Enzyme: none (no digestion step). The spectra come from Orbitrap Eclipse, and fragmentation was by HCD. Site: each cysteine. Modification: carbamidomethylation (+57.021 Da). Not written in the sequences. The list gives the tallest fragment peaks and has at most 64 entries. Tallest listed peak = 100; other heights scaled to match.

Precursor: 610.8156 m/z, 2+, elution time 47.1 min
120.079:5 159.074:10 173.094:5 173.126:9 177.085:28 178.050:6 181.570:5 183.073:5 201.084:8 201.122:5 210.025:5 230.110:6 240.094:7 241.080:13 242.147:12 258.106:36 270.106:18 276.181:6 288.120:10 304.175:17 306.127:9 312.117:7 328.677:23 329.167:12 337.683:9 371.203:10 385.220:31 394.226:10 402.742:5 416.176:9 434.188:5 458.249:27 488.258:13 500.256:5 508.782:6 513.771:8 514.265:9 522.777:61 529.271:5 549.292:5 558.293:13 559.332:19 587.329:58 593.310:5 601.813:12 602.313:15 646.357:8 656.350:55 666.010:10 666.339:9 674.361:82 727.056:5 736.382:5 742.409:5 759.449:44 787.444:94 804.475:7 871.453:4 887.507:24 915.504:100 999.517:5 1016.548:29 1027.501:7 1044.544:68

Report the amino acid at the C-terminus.
Serine (S).

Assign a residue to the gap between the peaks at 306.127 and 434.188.
The match is glutamine (Q): gap 128.061, residue mass 128.059.

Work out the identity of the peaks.
y2 +AS = 177.085 | y3 +E = 306.127 | y4 +Q = 434.188 | b2 +RF = 304.175 | b4 +PS = 488.258 | b5 +V = 587.329 | b6 +S = 674.361 | b6 2+ = 337.683 | b7 +L = 787.444 | b7 2+ = 394.226 | b8 +Q = 915.504 | b8 2+ = 458.249 | b9 +E = 1044.544 | b9 2+ = 522.777 | b10 2+ +A = 558.293 | y2-H2O = 159.074 | y3-H2O = 288.120 | y4-H2O = 416.176 | b6-H2O = 656.350 | b6-H2O 2+ = 328.677 | b6-NH3 2+ = 329.167 | b7-H2O 2+ = 385.220 | b9-NH3 = 1027.501 | b9-H2O 2+ = 513.771 | b9-NH3 2+ = 514.265 | b10-H2O 2+ = 549.292 | a2 = 276.181 | a5 = 559.332 | a7 = 759.449 | a8 = 887.507 | a9 = 1016.548 | prec-H2O 2+ = 601.813 | int. SL-CO = 173.126 | int. SL = 201.122 | int. LQ = 242.147 | int. QE = 258.106 | imm F = 120.079 | prec-H2O 2+ 13C = 602.313

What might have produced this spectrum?
* RFPSVSLQEAS, secure, 99%

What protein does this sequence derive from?
Proline-rich protein 4 (PRR4, Q16378), residues 106 to 116.